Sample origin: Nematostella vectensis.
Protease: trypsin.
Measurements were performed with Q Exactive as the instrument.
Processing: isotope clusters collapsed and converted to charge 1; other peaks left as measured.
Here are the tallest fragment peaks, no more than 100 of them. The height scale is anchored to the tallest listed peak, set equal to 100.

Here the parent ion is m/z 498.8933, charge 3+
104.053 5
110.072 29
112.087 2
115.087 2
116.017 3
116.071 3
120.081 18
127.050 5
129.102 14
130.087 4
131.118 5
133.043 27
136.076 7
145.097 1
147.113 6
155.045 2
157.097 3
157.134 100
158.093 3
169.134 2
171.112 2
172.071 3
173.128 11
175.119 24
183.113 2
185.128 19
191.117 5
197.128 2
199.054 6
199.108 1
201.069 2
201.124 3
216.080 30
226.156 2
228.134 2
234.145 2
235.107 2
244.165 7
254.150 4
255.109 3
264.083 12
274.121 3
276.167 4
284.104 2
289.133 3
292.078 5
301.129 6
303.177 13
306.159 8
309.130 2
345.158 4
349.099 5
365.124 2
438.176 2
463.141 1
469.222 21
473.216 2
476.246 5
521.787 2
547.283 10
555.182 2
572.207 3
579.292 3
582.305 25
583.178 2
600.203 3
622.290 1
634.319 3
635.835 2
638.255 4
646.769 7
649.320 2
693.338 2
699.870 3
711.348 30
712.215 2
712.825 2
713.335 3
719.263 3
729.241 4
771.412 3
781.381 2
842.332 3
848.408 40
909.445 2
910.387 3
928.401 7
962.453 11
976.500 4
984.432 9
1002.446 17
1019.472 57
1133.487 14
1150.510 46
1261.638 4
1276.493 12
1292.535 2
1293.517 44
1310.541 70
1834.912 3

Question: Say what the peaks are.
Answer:
157.134 a2
1310.541 y10
1019.472 y8
1150.510 y9
1293.517 y10-NH3
848.408 y6
711.348 y5
110.072 imm. H
133.043 imm. C(cam)
582.305 y4
175.119 y1
469.222 y3
185.128 b2
1002.446 y8-NH3
1133.487 y9-NH3
264.083 internal C(cam)M-CO
962.453 y7
306.159 y2
646.769 y10-H2O 2+
136.076 imm. Y
292.078 internal C(cam)M
349.099 internal C(cam)MG
104.053 imm. M
345.158 b3
274.121 internal LC(cam)
172.071 internal GN
289.133 y2-NH3
158.093 y1-NH3
309.130 internal GNH
438.176 internal GNHE
112.087 imm. R-NH3
473.216 y7-NH3 2+
693.338 y5-H2O
1292.535 y10-H2O
463.141 internal C(cam)MGN

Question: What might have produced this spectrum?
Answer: ALC(cam)MGNHELYMR
Chance of being right: 99%

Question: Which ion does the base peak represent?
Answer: The peak at m/z 157.134 comes from a2, that is, the first 2 residues (AL), charge 1+, minus CO.